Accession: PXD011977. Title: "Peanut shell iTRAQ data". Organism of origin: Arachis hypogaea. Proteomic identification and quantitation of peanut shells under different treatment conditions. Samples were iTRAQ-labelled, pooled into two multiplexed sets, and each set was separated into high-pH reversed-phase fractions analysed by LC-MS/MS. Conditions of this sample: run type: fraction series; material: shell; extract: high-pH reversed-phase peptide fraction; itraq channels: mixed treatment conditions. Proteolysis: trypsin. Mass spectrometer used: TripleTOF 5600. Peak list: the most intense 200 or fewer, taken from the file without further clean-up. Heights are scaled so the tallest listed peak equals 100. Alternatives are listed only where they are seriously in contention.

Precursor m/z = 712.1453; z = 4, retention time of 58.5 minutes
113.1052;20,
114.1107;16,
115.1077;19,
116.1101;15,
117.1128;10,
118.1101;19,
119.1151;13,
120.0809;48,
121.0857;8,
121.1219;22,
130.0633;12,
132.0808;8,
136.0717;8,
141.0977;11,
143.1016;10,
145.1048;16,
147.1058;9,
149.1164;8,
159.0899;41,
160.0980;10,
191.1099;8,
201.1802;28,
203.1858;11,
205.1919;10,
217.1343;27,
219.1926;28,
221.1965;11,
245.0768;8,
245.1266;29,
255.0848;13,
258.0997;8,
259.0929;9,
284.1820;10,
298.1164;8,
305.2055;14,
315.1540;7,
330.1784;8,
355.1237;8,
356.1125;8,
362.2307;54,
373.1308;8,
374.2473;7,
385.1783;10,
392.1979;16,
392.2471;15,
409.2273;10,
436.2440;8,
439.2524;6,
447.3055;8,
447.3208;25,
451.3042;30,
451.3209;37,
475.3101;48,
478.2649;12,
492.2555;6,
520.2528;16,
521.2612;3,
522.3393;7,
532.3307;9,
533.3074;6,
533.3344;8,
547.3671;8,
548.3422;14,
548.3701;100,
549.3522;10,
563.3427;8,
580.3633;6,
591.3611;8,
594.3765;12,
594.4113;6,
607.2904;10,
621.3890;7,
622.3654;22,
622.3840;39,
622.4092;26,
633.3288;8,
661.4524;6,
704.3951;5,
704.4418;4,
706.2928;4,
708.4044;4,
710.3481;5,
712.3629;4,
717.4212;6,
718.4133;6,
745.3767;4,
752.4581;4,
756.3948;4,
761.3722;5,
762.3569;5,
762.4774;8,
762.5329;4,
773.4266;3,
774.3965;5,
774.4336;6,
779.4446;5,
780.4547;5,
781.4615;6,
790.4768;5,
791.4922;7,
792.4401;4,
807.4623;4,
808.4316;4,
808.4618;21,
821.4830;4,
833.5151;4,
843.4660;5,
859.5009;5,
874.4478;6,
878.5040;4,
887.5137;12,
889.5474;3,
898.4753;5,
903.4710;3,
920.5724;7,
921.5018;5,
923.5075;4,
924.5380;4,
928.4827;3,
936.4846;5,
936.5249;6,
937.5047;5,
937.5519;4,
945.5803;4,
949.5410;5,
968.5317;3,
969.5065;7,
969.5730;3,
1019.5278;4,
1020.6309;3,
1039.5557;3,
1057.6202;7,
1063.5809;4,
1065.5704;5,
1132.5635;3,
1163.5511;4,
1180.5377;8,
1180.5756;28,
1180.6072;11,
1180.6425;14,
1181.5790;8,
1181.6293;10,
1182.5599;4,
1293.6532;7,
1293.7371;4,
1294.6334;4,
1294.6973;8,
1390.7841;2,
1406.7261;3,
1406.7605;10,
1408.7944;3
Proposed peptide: (itraq8)-GIFWQEDIIPFFQSATLPK(itraq8)
Assignment confidence: 0.99
PTMs: an iTRAQ 8-plex tag on the N-terminus and an iTRAQ 8-plex tag on K19
Elemental formula: C123[13C]14H205N29[15N]2O34
Calculated mass: 2844.5676 Da
Error: -5.4 ppm
Intensity explained: 37%
Bond coverage: 13 of 18
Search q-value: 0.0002
Protein's organism: Arachis hypogaea
Neutral mass: 2844.552 Da
Order taken from the database: P10-Q13, S14-T16
Labelled peaks: 113.1052 [reporter], 114.1107 [reporter], 115.1077 [reporter], 116.1101 [reporter], 117.1128 [reporter], 118.1101 [reporter], 119.1151 [reporter], 121.1219 [reporter], 159.0899 [immonium W], 362.2307 [b1], 392.1979 [internal PFF], 439.2524 [internal DIIP], 447.3208 [a2], 451.3209 [y1], 475.3101 [b2], 520.2528 [internal PFFQ], 521.2612 [internal PFFQ isotope], 548.3701 [y2], 607.2904 [internal PFFQS], 622.3840 [b3], 661.4524 [y3], 808.4618 [b4], 920.5724 [y6], 936.5249 [b5], 1065.5704 [b6], 1163.5511 [b7-NH3], 1180.6072 [b7], 1293.6532 [b8], 1406.7605 [b9]